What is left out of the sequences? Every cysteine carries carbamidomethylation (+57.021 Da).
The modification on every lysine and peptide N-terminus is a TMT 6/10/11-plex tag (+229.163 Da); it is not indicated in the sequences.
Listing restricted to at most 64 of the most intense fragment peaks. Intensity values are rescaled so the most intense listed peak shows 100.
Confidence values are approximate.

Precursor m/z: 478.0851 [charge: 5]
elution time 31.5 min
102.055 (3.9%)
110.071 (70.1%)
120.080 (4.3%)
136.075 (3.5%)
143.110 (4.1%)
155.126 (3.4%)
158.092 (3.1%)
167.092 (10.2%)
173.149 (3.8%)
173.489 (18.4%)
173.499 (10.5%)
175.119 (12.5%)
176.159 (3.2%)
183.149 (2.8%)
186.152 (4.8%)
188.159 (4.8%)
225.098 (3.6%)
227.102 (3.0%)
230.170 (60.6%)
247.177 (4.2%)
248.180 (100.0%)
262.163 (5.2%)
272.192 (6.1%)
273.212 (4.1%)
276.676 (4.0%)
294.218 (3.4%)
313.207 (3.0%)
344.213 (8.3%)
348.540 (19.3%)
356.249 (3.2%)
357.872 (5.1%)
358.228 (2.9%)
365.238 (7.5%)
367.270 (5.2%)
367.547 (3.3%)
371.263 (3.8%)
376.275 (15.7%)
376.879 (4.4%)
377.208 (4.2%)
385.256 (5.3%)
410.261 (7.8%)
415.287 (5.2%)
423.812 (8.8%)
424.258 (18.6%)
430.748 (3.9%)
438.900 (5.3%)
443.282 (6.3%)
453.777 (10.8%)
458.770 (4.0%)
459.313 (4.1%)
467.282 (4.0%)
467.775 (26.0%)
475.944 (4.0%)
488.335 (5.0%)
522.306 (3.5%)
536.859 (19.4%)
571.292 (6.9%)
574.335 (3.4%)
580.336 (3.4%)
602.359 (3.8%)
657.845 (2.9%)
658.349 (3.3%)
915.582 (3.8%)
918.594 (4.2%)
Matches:
- KMESHGADPELKK (0.99)
Calculated mass: 2385.3861 Da | Explained intensity: 42% | Bonds covered: 10 of 12 | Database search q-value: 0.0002 | Order taken from the database: M2-E3, A7-D8
Peak identities:
- 102.055: immonium E
- 110.071: immonium H
- 230.170: cleaved tag
- 294.218: b1++
- 357.872: b5+++
- 367.270: y2++
- 376.275: y1
- 376.879: b6+++
- 423.812: y3++
- 424.258: b3++
- 438.900: b8+++
- 458.770: b4-H2O++
- 467.775: b4++
- 488.335: y4++
- 536.859: y5++
- 657.845: b8++
- 658.349: b8++ iso1

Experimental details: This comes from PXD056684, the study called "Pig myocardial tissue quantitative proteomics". Species of origin: Sus scrofa domesticus. Sample details: strain: Large White; material: myocardial tissue. Proteins were subjected to digestion with trypsin. Instrument: Orbitrap Fusion, HCD.